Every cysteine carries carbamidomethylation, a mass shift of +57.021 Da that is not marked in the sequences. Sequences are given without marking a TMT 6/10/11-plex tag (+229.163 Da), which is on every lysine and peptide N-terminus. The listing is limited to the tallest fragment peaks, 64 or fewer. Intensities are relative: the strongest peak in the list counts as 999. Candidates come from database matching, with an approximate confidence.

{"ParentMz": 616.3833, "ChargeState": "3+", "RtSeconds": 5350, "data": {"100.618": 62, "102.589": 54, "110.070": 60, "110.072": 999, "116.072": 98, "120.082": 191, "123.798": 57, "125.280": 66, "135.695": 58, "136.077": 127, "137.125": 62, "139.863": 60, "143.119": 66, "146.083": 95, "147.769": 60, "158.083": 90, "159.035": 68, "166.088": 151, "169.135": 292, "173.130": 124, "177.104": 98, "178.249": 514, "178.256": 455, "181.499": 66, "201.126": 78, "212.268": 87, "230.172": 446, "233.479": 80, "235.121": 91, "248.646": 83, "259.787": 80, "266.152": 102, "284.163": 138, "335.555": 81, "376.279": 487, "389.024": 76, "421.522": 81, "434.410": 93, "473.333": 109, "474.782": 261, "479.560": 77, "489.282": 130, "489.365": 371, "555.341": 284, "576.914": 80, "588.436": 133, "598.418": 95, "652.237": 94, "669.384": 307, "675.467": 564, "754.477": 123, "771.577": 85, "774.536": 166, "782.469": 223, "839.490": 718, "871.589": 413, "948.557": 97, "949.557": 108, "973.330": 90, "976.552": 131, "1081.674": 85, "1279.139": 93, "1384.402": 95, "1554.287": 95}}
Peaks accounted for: y1 +K 376.279, y2 +I 489.365, y3 +V 588.436, y4 +S 675.467, y5 +V 774.536, y6 +P 871.589, b3 +PLD 555.341, b4 +N 669.384, b5 +L 782.469, b6 +G 839.490, b7 +H 976.552, a5 754.477, a7 948.557, HP internal 235.121, PVS-H2O internal 266.152, PVS internal 284.163, imm H 110.072, tag ion 230.172, a7 M+1 949.557
Likeliest peptide: PLDNLGHPVSVIK
Estimated confidence: 99%
Other contenders: n/a
PTMs: only the fixed ones; Formula: C79[13C]8H145N19[15N]2O22; Precursor error: +10.7 ppm; Share of listed intensity explained: 54%; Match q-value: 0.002

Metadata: Organism: Desulfitobacterium hafniense DCB-2. Sample details: strain: DCB-2; material: cells; extract: OFF-Gel peptide fraction; fraction: 09. Cleaved with trypsin. MS/MS on Orbitrap Fusion Lumos, fragmentation by HCD.